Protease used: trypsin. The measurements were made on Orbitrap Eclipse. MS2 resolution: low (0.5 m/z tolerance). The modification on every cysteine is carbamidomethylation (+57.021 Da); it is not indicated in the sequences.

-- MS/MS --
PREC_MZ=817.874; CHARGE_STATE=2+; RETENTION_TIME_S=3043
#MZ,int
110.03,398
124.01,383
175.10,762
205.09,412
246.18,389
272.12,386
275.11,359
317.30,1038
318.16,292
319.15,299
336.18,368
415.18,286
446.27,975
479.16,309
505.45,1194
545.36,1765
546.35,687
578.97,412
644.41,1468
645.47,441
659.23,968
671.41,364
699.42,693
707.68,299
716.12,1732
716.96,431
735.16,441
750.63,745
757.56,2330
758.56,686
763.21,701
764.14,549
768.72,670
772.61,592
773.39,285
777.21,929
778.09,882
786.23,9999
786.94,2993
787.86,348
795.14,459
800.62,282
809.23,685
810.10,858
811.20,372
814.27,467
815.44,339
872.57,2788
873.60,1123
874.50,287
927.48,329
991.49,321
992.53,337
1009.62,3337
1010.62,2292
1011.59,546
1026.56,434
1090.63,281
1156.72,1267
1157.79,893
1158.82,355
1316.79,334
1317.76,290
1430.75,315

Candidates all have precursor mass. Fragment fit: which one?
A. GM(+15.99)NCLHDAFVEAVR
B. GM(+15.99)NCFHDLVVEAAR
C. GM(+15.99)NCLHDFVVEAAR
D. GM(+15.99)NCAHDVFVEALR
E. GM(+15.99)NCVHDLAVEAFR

B.

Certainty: 0.99
Explained peaks: [(110.03, "immonium H"), (175.10, "y1"), (205.09, "b2"), (246.18, "y2"), (317.30, "y3"), (319.15, "b3"), (446.27, "y4"), (479.16, "b4"), (505.45, "y9++"), (545.36, "y5"), (546.35, "y5 isotope"), (578.97, "y10++"), (644.41, "y6"), (645.47, "y6 isotope"), (659.23, "y11++"), (716.12, "y12++"), (757.56, "y7"), (758.56, "y7 isotope"), (763.21, "b6"), (872.57, "y8"), (873.60, "y8 isotope"), (991.49, "b8"), (992.53, "y9-NH3"), (1009.62, "y9"), (1010.62, "y9 isotope"), (1090.63, "b9"), (1156.72, "y10"), (1157.79, "y10 isotope"), (1316.79, "y11"), (1317.76, "y11 isotope"), (1430.75, "y12")]